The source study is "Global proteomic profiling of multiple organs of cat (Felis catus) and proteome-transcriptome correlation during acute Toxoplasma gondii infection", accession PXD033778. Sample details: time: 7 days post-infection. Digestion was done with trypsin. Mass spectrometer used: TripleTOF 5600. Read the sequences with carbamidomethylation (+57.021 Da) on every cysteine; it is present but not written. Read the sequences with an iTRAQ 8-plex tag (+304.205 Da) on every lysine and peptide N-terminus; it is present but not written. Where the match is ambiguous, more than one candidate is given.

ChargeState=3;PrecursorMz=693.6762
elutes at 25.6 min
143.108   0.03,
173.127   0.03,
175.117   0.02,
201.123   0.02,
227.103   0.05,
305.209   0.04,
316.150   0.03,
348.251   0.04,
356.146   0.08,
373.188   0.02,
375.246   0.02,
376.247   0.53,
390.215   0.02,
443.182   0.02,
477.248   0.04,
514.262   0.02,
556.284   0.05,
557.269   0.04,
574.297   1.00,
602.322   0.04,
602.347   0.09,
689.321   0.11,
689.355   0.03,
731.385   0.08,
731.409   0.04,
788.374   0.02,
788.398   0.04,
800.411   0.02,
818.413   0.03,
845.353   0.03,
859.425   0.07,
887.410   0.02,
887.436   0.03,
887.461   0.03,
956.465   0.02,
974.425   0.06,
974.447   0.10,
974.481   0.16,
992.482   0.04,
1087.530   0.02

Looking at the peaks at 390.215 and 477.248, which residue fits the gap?
The residue mass of serine (S) is 87.032, which matches the gap of 87.033.

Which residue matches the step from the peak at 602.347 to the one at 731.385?
A gap of 129.038 fits glutamate (E), residue mass 129.043.

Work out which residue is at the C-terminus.
Arginine (R).

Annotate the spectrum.
173.127 is int(SL-28); 175.117 is y1; 201.123 is int(SL); 227.103 is int(PE); 316.150 is int(SLD); 348.251 is a1; 356.146 is int(PEE); 373.188 is y4-17; 376.247 is b1; 390.215 is y4; 477.248 is y5; 556.284 is y6-18; 557.269 is y6-17; 574.297 is y6; 602.347 is b3; 689.321 is y7; 731.385 is b4; 788.398 is y8; 800.411 is b5-18; 818.413 is b5; 859.425 is y9; 887.436 is b6-18; 974.447 is y10; 974.481 is b7-18; 992.482 is b7; 1087.530 is y11

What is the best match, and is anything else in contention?
APEESSSLDAVDPSAGSR
P(correct): 99%